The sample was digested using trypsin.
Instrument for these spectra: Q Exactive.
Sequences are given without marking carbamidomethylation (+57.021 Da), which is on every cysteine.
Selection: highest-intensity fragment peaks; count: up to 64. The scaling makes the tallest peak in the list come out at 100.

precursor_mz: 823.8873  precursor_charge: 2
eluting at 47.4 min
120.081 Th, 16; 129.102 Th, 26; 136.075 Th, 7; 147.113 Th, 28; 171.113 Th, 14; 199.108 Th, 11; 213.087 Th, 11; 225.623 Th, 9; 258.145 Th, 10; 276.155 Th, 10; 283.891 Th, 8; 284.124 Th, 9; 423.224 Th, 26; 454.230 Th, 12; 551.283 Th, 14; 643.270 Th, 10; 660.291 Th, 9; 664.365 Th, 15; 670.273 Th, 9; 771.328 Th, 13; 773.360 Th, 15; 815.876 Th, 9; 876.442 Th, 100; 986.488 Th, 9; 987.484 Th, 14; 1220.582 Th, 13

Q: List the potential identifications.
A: {"TPNNSEQPDIQFEK": "very strong, 99%"}

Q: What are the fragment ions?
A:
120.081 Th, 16 immonium F; 129.102 Th, 26 y1-H2O; 136.075 Th, 7 unassigned; 147.113 Th, 28 y1; 171.113 Th, 14 a2; 199.108 Th, 11 b2; 213.087 Th, 11 int. PD; 225.623 Th, 9 unassigned; 258.145 Th, 10 y2-H2O; 276.155 Th, 10 y2; 283.891 Th, 8 unassigned; 284.124 Th, 9 unassigned; 423.224 Th, 26 y3; 454.230 Th, 12 int. QPDI; 551.283 Th, 14 y4; 643.270 Th, 10 b6; 660.291 Th, 9 unassigned; 664.365 Th, 15 y5; 670.273 Th, 9 unassigned; 771.328 Th, 13 b7; 773.360 Th, 15 y13(2+); 815.876 Th, 9 unassigned; 876.442 Th, 100 y7; 986.488 Th, 9 y8-H2O; 987.484 Th, 14 y8-NH3; 1220.582 Th, 13 y10